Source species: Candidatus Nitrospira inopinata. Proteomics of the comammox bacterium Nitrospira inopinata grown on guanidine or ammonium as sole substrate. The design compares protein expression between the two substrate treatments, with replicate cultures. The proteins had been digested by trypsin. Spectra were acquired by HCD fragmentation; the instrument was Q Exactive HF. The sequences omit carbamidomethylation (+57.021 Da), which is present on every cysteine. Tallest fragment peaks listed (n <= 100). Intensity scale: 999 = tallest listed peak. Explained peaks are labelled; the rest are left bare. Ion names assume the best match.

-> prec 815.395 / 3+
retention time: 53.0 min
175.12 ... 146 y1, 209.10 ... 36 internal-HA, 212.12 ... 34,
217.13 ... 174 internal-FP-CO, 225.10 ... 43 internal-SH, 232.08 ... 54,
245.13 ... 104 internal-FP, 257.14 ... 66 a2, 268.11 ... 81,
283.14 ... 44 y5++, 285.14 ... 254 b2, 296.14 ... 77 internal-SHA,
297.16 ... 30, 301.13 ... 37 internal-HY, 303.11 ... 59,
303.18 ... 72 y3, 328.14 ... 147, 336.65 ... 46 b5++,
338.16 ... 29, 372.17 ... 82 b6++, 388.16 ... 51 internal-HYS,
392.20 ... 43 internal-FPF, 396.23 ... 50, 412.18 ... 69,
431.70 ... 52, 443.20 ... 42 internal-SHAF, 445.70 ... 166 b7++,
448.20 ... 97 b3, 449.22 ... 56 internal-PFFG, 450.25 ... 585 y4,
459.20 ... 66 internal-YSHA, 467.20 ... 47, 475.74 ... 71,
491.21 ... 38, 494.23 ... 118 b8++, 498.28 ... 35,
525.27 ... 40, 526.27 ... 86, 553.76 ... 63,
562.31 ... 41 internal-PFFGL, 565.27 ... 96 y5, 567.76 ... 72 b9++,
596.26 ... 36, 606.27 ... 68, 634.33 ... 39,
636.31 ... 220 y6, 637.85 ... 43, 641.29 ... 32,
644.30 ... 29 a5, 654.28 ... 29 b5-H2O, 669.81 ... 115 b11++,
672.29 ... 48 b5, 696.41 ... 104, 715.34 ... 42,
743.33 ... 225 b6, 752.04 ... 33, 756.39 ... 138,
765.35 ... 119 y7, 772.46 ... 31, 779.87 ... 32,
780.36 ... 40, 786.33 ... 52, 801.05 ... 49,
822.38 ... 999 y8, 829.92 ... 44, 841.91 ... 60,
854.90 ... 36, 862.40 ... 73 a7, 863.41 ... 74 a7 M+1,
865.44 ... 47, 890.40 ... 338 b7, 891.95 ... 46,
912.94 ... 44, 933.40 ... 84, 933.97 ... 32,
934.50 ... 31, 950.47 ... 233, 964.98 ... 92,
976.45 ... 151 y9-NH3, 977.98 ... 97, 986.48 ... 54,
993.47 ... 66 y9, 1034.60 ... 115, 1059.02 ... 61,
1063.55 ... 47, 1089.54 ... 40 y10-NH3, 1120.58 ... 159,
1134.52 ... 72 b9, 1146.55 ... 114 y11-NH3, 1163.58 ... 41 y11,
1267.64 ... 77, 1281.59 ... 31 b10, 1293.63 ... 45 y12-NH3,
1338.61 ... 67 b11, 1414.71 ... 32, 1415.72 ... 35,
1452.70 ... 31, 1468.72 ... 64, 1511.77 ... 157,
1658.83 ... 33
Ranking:
1. FHYSHAFPFFGLK(+43.01)GEADFGAR - 0.80
2. (+43.01)-FHYSHAFPFFGLKGEADFGAR - 0.05
Too few site-determining ions to place the modification firmly.
Source protein: Putative Iron(III) dicitrate transport protein FecA (NITINOP_1884, A0A0S4KUJ1) | Protein positions: 401-421 | Species: Candidatus Nitrospira | Observed mass: 2443.163 Da